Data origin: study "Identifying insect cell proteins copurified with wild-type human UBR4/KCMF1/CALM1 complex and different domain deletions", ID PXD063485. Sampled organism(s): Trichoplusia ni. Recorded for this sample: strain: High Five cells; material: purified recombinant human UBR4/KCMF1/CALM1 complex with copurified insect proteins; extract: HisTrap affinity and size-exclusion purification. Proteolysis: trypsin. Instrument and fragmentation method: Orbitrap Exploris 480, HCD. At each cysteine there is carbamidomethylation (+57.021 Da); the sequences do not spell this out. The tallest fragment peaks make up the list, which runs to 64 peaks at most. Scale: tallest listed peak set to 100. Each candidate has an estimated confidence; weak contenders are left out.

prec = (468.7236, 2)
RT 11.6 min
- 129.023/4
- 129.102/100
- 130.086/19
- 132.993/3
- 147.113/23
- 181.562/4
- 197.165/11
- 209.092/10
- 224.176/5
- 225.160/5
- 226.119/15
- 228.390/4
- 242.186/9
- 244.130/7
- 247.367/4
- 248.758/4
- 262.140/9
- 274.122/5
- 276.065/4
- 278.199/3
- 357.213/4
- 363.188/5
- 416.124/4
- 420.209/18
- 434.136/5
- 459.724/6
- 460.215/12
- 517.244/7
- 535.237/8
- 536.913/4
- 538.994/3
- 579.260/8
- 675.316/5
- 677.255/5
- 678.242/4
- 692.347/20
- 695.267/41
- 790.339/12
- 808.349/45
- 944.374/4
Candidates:
* KLCDGTDK, 90%
Modified residues: only the fixed ones
Matched intensity: 77%
Bond coverage: 7 of 7
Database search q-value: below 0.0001
Protein match: T-complex protein 1 subunit zeta (LOC113496326, A0A7E5VT10)
Protein positions: 280-287
Taxon: Trichoplusia ni
Neutral mass: 935.433 Da
Peak assignments: 147.113 [y1], 262.140 [y2], 363.188 [y3], 420.209 [y4], 535.237 [y5], 695.267 [y6], 808.349 [y7], 242.186 [b2], 517.244 [b4], 675.316 [b6], 790.339 [b7], 129.102 [y1-H2O], 130.086 [y1-NH3], 244.130 [y2-H2O], 677.255 [y6-H2O], 678.242 [y6-NH3], 224.176 [b2-H2O], 225.160 [b2-NH3], 459.724 [parent-H2O^2], 460.215 [parent-NH3^2], 274.122 [internal LC], 276.065 [internal CD], 434.136 [internal CDGT]